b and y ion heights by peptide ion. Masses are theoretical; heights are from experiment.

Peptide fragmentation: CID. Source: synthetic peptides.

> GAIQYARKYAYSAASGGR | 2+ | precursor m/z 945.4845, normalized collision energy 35
289.162(2) y3
370.208(3) b4
376.194(6) y4
420.204(2) y9 2+
447.231(7) y5
501.736(4) y10 2+
518.268(9) y6
533.272(7) b5
561.806(2) b10 2+
565.783(2) y11 2+
604.309(8) b6
605.300(21) y7
643.338(6) b11 2+
679.352(8) y13 2+
686.854(2) b12 2+
722.373(3) b13 2+
757.891(3) b14 2+
760.410(42) b7
768.363(30) y8
801.407(2) b15 2+
824.913(11) y15 2+
829.918(11) b16 2+
839.401(54) y9
858.429(5) b17 2+
881.455(9) y16 2+
888.505(30) b8
916.974(10) y17 2+
1002.464(81) y10
1051.568(20) b9
1122.605(21) b10
1130.559(100) y11
1285.669(26) b11
1286.660(12) y12
1357.697(2) y13
1372.701(7) b12
1443.738(12) b13
1514.775(14) b14
1601.807(4) b15
1658.828(3) b16
1715.850(22) b17

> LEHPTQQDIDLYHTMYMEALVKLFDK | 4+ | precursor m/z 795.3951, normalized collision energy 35
353.680(1) b6 2+
375.231(4) y6 2+
380.193(11) b3
409.208(3) y3
431.773(2) y7 2+
467.292(8) y8 2+
475.222(4) b8 2+
477.246(2) b4
496.593(1) y12 3+
522.292(10) y4
530.923(1) b13 3+
531.764(4) b9 2+
564.606(1) b14 3+
575.962(9) y14 3+
578.293(2) b5
589.278(7) b10 2+
597.334(2) y10 2+
608.286(2) b15 3+
630.316(6) y15 3+
645.820(2) b11 2+
650.387(10) y5
662.640(4) b16 3+
668.011(4) y16 3+
678.865(8) y11 2+
706.352(12) b6
727.352(2) b12 2+
744.385(30) y12 2+
749.456(12) y6
773.014(5) b19 3+
782.390(11) y19 3+
795.881(2) b13 2+
810.708(2) b20 3+
825.076(3) y20 3+
834.410(2) b7
843.731(3) b21 3+
846.405(5) b14 2+
862.540(9) y7
863.439(30) y14 2+
867.762(4) y21 3+
886.429(3) b22 3+
901.445(29) y22 3+
911.925(6) b15 2+
924.124(8) b23 3+
933.796(100) y23 3+
944.970(7) y15 2+
949.437(12) b8
979.482(14) y24 3+
993.457(17) b16 2+
1001.512(10) y16 2+
1011.489(10) b25 3+
1022.496(4) y25 3+
1059.026(25) y17 2+
1062.619(11) y9
1115.568(7) y18 2+
1123.498(8) b18 2+
1159.017(15) b19 2+
1173.081(3) y19 2+
1177.548(7) b10
1193.660(2) y10
1215.559(6) b20 2+
1237.111(3) y20 2+
1265.093(5) b21 2+
1290.632(2) b11
1329.141(2) b22 2+
1356.723(2) y11
1453.696(1) b12

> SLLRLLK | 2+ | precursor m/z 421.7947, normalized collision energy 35
147.113(38) y1
201.123(20) b2
235.658(1) b4 2+
260.197(56) y2
265.195(1) y4 2+
292.200(5) b5 2+
314.207(2) b3
321.737(16) y5 2+
348.742(4) b6 2+
373.281(80) y3
378.279(15) y6 2+
470.309(13) b4
529.382(15) y4
583.393(21) b5
642.466(64) y5
696.477(100) b6

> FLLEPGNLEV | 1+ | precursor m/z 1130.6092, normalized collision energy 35
503.286(1) b4
628.330(100) y6
757.373(9) y7
771.404(6) b7
870.457(5) y8
884.488(22) b8
1013.530(20) b9

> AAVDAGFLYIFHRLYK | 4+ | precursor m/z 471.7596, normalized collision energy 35
143.081(2) b2
380.550(3) y8 3+
418.245(5) y9 3+
485.235(2) b6
486.275(2) y11 3+
488.790(4) y7 2+
509.954(2) y12 3+
548.296(15) y13 3+
570.322(9) y8 2+
581.319(100) y14 3+
604.998(8) y15 3+
626.864(11) y9 2+
632.304(4) b7
700.398(3) y10 2+
728.909(9) y11 2+
764.427(16) y12 2+
821.941(10) y13 2+